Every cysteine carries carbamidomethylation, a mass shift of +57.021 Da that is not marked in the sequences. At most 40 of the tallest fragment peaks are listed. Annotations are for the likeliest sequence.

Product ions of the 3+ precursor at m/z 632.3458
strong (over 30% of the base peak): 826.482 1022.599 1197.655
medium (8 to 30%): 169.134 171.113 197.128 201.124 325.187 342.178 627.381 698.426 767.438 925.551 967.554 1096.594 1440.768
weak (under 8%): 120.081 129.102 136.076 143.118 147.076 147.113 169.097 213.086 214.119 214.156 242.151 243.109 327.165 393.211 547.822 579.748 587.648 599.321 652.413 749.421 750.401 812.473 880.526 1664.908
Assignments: 147.11 (y1); 652.41 (y6); 767.44 (y7); 880.53 (y8); 967.55 (y9); 1096.59 (y10); 1197.66 (y11); 1440.77 (y14); 214.12 (b2); 342.18 (b3); 599.32 (b6); 129.10 (y1-H2O); 201.12 (y2-NH3); 749.42 (y7-H2O)
Best match: VNQIGSVTESIDAHLLAK
Confidence: near certain
Mods: none; Chemical formula: C82H139N23O28; Error: -0.2 ppm; Bonds covered: 11 of 17; Residues whose order the peaks leave open: V1-N2, G5-S6, A13-A17

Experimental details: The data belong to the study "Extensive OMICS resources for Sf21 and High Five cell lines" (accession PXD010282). Organisms in this study: Spodoptera frugiperda and Trichoplusia ni. The protease used was trypsin. Charge deconvolution was applied to those fragments whose charge was readable.